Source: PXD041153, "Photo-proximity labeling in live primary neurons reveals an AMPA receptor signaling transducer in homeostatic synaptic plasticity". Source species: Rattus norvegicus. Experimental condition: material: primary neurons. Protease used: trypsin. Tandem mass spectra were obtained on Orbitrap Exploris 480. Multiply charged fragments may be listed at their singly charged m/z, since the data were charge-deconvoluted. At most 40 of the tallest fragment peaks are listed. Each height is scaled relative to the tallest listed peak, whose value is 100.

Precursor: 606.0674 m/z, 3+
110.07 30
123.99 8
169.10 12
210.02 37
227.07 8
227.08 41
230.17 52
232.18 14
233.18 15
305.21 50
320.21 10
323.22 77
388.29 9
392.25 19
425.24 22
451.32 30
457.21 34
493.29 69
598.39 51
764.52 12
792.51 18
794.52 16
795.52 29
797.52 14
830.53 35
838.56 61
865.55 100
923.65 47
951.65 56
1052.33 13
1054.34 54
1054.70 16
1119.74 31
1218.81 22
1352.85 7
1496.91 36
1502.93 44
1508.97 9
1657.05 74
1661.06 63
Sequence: (+304.21)-TK(+304.21)IPAVFK(+304.21) (confident)
Formula: C68[13C]21H149N13[15N]6O19 | Theoretical neutral mass: 1815.1804 Da | Precursor mass error: -0.0 ppm | Intensity explained: 33% | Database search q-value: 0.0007 | Protein match: Beta-lactoglobulin (LGB, P02754) | Protein's organism: Bos taurus | Measured neutral mass: 1815.180 Da
Matched peaks:
110.07 30 ?
123.99 8 ?
169.10 12 ?
210.02 37 ?
227.07 8 ?
227.08 41 ?
230.17 52 ?
232.18 14 ?
233.18 15 ?
305.21 50 tag ion
320.21 10 ?
323.22 77 ?
388.29 9 ?
392.25 19 ?
425.24 22 ?
451.32 30 y_1
457.21 34 ?
493.29 69 ?
598.39 51 y_2
764.52 12 ?
792.51 18 ?
794.52 16 ?
795.52 29 ?
797.52 14 ?
830.53 35 ?
838.56 61 b_2
865.55 100 y_5
923.65 47 a_3
951.65 56 b_3
1052.33 13 ?
1054.34 54 ?
1054.70 16 ?
1119.74 31 b_5
1218.81 22 b_6
1352.85 7 ?
1496.91 36 ?
1502.93 44 ?
1508.97 9 ?
1657.05 74 ?
1661.06 63 ?